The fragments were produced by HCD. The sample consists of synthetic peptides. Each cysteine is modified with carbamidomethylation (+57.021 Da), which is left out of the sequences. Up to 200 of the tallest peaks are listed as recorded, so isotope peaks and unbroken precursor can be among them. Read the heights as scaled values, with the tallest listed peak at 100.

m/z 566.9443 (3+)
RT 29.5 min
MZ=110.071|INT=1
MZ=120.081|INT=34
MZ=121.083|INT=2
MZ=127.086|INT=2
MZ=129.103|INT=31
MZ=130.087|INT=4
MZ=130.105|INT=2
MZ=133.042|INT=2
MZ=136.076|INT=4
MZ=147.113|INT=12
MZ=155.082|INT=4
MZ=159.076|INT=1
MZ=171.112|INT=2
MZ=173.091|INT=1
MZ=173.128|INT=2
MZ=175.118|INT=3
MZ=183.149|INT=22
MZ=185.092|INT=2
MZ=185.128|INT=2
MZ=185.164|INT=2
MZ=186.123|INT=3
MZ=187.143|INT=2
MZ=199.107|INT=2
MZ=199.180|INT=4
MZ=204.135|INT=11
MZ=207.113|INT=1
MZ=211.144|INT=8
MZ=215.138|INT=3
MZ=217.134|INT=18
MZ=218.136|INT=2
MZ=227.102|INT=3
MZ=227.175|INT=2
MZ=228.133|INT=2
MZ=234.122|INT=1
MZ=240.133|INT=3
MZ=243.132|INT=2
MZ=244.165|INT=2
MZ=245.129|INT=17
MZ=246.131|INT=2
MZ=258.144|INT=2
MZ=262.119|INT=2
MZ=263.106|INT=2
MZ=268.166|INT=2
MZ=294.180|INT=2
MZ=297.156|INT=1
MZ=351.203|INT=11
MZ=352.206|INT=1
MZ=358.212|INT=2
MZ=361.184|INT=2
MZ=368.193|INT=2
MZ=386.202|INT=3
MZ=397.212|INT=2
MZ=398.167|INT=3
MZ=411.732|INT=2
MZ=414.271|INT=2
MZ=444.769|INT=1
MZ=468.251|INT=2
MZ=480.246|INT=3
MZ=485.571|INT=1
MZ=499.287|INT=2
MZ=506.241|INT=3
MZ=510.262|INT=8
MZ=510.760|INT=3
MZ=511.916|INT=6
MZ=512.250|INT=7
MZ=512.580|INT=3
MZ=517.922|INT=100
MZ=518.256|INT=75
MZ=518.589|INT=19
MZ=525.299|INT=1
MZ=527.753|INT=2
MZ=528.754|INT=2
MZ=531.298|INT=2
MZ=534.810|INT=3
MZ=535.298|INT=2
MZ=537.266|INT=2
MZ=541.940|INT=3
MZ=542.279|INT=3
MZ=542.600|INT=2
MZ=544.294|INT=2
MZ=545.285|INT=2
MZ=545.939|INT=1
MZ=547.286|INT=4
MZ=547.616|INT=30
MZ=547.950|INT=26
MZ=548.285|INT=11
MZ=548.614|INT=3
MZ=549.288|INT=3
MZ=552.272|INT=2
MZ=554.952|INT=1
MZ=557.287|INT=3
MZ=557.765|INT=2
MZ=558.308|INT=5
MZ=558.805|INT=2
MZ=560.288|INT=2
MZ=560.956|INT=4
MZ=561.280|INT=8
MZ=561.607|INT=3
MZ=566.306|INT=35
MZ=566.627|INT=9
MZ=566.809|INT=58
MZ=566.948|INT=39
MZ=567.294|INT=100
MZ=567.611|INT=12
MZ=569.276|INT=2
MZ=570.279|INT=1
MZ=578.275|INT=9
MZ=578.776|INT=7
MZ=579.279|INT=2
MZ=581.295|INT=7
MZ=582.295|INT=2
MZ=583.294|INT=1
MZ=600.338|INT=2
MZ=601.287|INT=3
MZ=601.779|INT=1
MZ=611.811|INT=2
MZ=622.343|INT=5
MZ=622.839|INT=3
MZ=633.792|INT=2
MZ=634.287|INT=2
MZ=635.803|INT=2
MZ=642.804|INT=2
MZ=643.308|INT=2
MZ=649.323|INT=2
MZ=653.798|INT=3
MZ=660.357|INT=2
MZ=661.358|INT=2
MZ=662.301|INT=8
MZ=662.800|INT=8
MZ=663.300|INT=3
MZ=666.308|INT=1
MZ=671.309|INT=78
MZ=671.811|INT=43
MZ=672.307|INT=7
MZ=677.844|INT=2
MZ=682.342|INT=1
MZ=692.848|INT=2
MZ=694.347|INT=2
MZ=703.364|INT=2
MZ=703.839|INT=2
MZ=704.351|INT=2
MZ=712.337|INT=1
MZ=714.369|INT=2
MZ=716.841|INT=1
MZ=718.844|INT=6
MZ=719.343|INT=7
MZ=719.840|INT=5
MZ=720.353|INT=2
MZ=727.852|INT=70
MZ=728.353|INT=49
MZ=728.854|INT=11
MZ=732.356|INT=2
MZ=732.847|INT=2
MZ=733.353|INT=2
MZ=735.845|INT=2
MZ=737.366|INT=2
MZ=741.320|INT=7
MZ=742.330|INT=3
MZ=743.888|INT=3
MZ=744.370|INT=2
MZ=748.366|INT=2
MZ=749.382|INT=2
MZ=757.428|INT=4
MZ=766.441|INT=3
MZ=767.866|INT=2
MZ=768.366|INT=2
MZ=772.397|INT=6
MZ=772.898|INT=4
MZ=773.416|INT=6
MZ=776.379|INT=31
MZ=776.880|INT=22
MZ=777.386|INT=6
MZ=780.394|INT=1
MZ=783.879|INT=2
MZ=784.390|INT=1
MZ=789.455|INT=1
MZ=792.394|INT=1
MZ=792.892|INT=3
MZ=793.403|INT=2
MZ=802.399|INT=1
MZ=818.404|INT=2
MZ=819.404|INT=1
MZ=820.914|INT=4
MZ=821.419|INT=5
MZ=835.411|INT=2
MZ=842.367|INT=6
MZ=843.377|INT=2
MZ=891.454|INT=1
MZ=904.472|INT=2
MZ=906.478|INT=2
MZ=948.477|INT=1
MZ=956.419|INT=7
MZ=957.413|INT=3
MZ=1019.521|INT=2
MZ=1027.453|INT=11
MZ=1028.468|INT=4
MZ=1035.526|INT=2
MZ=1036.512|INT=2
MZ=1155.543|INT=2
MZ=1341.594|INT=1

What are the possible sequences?
- FPIGEKANTCTEFGK (confidence 99%)

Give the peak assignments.
ion	m/z
immonium F	120.081
immonium F M+1	121.083
y1-H2O	129.103
y1-NH3	130.087
y1-H2O M+1	130.105
immonium C(cam)	133.042
y1	147.113
internal IG	171.112
internal PI-CO	183.149
y2-H2O	186.123
y2	204.135
internal PI	211.144
a2	217.134
a2 M+1	218.136
internal EK-H2O	240.133
b2	245.129
b2 M+1	246.131
internal EK	258.144
internal PIG	268.166
y3	351.203
y3 M+1	352.206
b3	358.212
internal GEKA	386.202
internal PIGE	397.212
y4	480.246
y13³⁺	485.571
y14³⁺	517.922
y14³⁺ M+1	518.256
y14³⁺ M+2	518.589
prec³⁺	566.948
y10-H2O²⁺	569.276
y10²⁺	578.275
y10²⁺ M+1	578.776
y10²⁺ M+2	579.279
y5	581.295
y5 M+1	582.295
y5 M+2	583.294
b11-H2O²⁺	601.287
b11-NH3²⁺	601.779
y11-H2O²⁺	633.792
y11-NH3²⁺	634.287
y11²⁺	642.804
y11²⁺ M+1	643.308
y12-H2O²⁺	662.301
y12-NH3²⁺	662.800
y12-NH3²⁺ M+1	663.300
b12-NH3²⁺	666.308
y12²⁺	671.309
y12²⁺ M+1	671.811
y12²⁺ M+2	672.307
y13-H2O²⁺	718.844
y13-NH3²⁺	719.343
y13-NH3²⁺ M+1	719.840
y13²⁺	727.852
y13²⁺ M+1	728.353
y13²⁺ M+2	728.854
y6	741.320
y14²⁺	776.379
y14²⁺ M+1	776.880
y14²⁺ M+2	777.386
y7	842.367
y7 M+1	843.377
y8	956.419
y9	1027.453
y10	1155.543